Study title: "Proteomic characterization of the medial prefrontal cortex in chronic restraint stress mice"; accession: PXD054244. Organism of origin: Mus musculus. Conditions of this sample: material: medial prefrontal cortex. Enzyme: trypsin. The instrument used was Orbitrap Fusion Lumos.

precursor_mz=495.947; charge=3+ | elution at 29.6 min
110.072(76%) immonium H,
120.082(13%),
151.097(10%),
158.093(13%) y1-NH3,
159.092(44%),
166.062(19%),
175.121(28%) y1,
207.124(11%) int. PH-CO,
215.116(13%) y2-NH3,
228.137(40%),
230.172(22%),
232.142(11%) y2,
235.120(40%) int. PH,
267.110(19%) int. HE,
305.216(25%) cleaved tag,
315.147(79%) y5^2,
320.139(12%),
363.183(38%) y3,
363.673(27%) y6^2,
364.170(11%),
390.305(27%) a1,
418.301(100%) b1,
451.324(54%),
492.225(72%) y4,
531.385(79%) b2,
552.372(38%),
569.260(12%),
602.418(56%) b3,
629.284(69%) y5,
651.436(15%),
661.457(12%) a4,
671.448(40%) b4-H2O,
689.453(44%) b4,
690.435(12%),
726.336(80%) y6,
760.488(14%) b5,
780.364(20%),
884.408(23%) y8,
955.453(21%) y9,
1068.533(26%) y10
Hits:
#1 [TMTpro]-ILASAPHEMGR (firm, 99%)
Modified residues: a TMTpro tag on the N-terminus; Calculated mass: 1484.8094 Da; Share of listed intensity explained: 76%; Bonds covered: 10 of 10; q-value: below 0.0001; From protein: A-kinase anchor protein 6 (Akap6, Q2VEB4); Residues: 1525-1535; Observed mass: 1484.819 Da; Order not shown by the fragments: none